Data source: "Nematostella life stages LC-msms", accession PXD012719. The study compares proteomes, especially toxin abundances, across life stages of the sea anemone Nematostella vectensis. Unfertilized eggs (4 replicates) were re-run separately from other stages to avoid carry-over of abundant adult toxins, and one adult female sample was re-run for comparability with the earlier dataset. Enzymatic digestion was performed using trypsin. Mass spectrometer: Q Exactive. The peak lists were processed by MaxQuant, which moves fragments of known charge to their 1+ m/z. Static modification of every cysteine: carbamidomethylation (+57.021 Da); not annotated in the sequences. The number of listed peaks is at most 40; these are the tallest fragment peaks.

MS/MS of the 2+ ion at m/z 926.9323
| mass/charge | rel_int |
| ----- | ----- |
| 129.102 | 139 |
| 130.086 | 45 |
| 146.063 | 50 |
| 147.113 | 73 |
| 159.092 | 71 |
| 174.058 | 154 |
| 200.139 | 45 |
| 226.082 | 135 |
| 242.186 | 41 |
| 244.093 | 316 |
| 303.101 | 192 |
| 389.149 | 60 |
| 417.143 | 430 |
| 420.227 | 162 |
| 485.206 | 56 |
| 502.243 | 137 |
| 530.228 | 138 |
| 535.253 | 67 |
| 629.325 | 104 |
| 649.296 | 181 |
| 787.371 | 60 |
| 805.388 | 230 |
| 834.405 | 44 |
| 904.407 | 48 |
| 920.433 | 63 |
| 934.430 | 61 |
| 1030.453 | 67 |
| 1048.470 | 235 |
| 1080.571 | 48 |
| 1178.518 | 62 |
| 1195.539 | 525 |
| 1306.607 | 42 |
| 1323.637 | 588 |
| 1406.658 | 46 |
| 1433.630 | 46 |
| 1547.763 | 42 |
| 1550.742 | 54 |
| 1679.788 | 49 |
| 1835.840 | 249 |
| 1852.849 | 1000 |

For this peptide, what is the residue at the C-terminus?
K, that is, lysine.

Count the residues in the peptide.
The peptide has 15 residues.

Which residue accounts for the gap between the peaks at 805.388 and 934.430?
The residue matching the gap of 129.042 is glutamate (E), residue mass 129.043.

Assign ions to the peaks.
1852.849 [p+]; 1323.637 [y11+]; 1195.539 [y10+]; 417.143 [b3+]; 244.093 [internal-EN]; 1048.470 [b8+]; 805.388 [b6+]; 303.101 [b2+]; 649.296 [y5+]; 420.227 [y3+]; 174.058 [b1+]; 129.102 [y1-H2O+]; 530.228 [b4+]; 226.082 [internal-EN-H2O]; 147.113 [y1+]; 535.253 [y4+]; 1030.453 [b8-H2O+]; 1178.518 [y10-NH3+]; 934.430 [b7+]; 787.371 [b6-H2O+]; 389.149 [a3+]; 1550.742 [y13+]; 146.063 [a1+]; 1679.788 [y14+]; 1433.630 [b12+]; 130.086 [y1-NH3+]; 1306.607 [y11-NH3+]; 242.186 [y2-H2O+]

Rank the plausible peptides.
{"(+42.01)-MENIKFENGVNDCLK": "very strong"}

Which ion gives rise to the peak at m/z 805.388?
m/z 805.388 corresponds to b6+, i.e. the first 6 residues (MENIKF), charge 1+.

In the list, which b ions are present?
b1, b2, b3, b4, b6, b7, b8 and b12.

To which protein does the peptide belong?
CDC20/Fizzy WD40 domain-containing protein (NEMVEDRAFT_v1g137394, A7SY11), residues 1 to 15.